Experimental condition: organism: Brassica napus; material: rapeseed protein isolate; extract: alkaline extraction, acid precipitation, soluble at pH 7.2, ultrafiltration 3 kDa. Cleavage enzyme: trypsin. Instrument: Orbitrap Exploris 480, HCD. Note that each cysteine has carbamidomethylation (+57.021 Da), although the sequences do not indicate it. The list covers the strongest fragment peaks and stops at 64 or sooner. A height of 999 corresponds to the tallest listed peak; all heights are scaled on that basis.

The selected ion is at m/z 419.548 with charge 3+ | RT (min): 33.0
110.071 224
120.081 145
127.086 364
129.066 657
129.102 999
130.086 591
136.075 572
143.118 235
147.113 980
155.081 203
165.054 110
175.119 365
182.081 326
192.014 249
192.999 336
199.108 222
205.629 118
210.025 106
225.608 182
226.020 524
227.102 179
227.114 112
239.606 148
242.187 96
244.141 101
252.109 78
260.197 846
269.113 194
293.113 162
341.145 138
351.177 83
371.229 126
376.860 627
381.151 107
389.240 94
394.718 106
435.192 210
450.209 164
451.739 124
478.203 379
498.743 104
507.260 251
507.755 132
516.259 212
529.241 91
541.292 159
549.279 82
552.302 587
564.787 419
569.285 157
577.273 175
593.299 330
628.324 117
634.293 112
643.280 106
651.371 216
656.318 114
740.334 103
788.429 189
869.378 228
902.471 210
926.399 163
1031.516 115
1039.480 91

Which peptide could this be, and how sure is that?
AGPENHVYELK
Confidence in the match: very strong, 99%

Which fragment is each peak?
110.071 is H immonium, 127.086 is internal GP-CO, 129.066 is b2, 129.102 is y1-H2O, 130.086 is y1-NH3, 136.075 is Y immonium, 147.113 is y1, 155.081 is internal GP, 199.108 is internal PE-CO, 227.102 is internal PE, 242.187 is y2-H2O, 252.109 is internal NH, 260.197 is y2, 293.113 is internal YE, 341.145 is internal PEN, 351.177 is internal NHV, 371.229 is y3-H2O, 376.860 is y9+++, 381.151 is internal ENH, 389.240 is y3, 394.718 is y6++, 451.739 is y7++, 478.203 is internal PENH, 507.260 is y8-H2O++, 516.259 is y8++, 529.241 is internal HVYE, 552.302 is y4, 564.787 is y9++, 577.273 is internal PENHV, 593.299 is y10++, 651.371 is y5, 740.334 is internal PENHVY, 788.429 is y6, 902.471 is y7, 1031.516 is y8